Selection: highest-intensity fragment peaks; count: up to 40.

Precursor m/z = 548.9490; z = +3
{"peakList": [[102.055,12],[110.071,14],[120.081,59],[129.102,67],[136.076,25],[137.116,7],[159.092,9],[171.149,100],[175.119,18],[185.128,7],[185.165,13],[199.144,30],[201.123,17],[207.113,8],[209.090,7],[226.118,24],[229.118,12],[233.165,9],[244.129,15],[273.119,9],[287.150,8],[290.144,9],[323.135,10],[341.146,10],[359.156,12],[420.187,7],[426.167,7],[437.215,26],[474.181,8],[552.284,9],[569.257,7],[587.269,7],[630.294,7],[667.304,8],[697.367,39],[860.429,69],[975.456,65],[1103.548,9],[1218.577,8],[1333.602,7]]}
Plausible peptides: {"VVLDDKDYFLFRD": 0.99}
PTMs: none
Precursor error: +3.4 ppm
Intensity explained: 69%
Backbone bonds with an ion: 9 of 12
Observed mass: 1643.825 Da
Residues the ladder does not order: F9-L10, R12-D13
Annotation: 290.14 y2 | 437.22 y3 | 697.37 y5 | 860.43 y6 | 975.46 y7 | 1103.55 y8 | 552.28 y8(2+) | 1218.58 y9 | 1333.60 y10 | 667.30 y10(2+) | 199.14 b2 | 273.12 y2-NH3 | 420.19 y3-NH3 | 171.15 a2 | 201.12 int. LD-CO | 229.12 int. LD | 244.13 int. DK | 359.16 int. DDK | 426.17 int. DYF | 474.18 int. DDKD | 120.08 F immonium | 136.08 Y immonium

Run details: The sample analysed here came from Homo sapiens. Sample conditions: material: breast tumour tissue (FFPE) spiked with super-SILAC mix. MS2 fragmentation method: HCD.